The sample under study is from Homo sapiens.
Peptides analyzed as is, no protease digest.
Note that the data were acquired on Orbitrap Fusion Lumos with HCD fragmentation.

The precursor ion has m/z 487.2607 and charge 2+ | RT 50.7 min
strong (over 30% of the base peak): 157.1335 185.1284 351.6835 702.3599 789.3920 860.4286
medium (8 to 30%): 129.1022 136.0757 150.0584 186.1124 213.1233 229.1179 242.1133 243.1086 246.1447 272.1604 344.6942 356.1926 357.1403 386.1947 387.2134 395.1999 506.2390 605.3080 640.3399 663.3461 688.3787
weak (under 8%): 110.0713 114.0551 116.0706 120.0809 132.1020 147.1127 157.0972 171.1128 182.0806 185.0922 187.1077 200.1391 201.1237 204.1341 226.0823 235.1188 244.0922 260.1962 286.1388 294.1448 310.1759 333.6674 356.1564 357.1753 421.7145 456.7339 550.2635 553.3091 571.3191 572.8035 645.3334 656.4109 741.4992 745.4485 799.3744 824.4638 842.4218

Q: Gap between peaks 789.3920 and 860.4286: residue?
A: Taking the difference yields 71.0366, in agreement with alanine (A), residue mass 71.0371.

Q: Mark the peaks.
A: y1 = 150.06 | y4 = 506.24 | y5 = 605.31 | y6 = 702.36 | y6++ = 351.68 | y7 = 789.39 | y7++ = 395.20 | y8 = 860.43 | b2 = 185.13 | b3 = 272.16 | b8 = 824.46 | y7-H2O++ = 386.19 | y8-H2O = 842.42 | y8-H2O++ = 421.71 | a2 = 157.13 | internal SP-CO = 157.10 | internal SP = 185.09 | internal PVRAE = 553.31

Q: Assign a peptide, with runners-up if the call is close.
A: LASPVRAEM (prob. 0.90); else LASPADRML (prob. 0.05)

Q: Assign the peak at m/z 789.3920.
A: The annotation at m/z 789.3920 is y7, which stands for the last 7 residues (SPVRAEM), charge 1+.

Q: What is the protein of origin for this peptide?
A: Alpha-2-macroglobulin (A2M, Q7SIH1, Bos taurus), residues 705 to 713.